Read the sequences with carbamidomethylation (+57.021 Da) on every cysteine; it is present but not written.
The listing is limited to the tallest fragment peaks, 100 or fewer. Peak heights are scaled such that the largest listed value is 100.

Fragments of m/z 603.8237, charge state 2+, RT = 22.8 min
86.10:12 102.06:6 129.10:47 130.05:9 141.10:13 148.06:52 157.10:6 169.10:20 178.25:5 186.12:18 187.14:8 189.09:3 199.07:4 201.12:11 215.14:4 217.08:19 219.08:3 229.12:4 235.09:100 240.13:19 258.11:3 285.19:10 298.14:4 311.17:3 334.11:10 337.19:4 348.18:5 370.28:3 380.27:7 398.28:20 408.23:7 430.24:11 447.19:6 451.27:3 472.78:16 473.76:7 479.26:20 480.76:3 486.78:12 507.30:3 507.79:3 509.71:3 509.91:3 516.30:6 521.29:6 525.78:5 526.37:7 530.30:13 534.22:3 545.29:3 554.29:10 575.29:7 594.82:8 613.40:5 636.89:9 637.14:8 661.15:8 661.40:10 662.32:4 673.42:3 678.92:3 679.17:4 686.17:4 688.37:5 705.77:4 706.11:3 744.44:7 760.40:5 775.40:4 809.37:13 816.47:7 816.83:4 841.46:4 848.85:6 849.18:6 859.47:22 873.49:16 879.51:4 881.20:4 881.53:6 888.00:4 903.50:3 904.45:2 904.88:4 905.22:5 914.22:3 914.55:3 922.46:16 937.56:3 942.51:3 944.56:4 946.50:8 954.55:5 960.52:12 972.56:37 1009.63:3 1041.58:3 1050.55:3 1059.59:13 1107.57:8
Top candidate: VGKLKSMDLSE - 99%
Modifications: none | Precursor mass error: +0.2 ppm | Explained intensity: 61% | Bond coverage: 10 of 10 | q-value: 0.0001 | From protein: RNA cytidine acetyltransferase (NAT10, Q9H0A0) | Position in protein: 952-962 | Species: Homo sapiens | Observed mass: 1205.633 Da | Order taken from the database: none
Ions assigned:
immonium L/I 86.10
immonium E 102.06
a2 129.10
y1-H2O 130.05
y1 148.06
b2 157.10
int. GK 186.12
int. LS 201.12
y2-H2O 217.08
int. SM 219.08
int. DL 229.12
y2 235.09
b3 285.19
int. SMD 334.11
y3 348.18
a4 370.28
b4-H2O 380.27
b4 398.28
b8^2 430.24
int. SMDL 447.19
b9^2 486.78
b10-H2O^2 521.29
y9^2 525.78
b5 526.37
b10^2 530.30
y10-H2O^2 545.29
y10^2 554.29
parent-H2O^2 594.82
b6 613.40
b7 744.44
y7 809.37
b8-H2O 841.46
b8 859.47
y8-H2O 904.45
y8 922.46
a9 944.56
b9-H2O 954.55
b9 972.56
b10-H2O 1041.58
y9 1050.55
b10 1059.59
y10 1107.57

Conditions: The sample material stems from Homo sapiens. Sample conditions: material: cell lysate affinity pull-down; extract: anti-HA pull-down. Digestion enzyme: Glu-C. The fragmentation method was HCD, and the measurements were made on Orbitrap Fusion Lumos.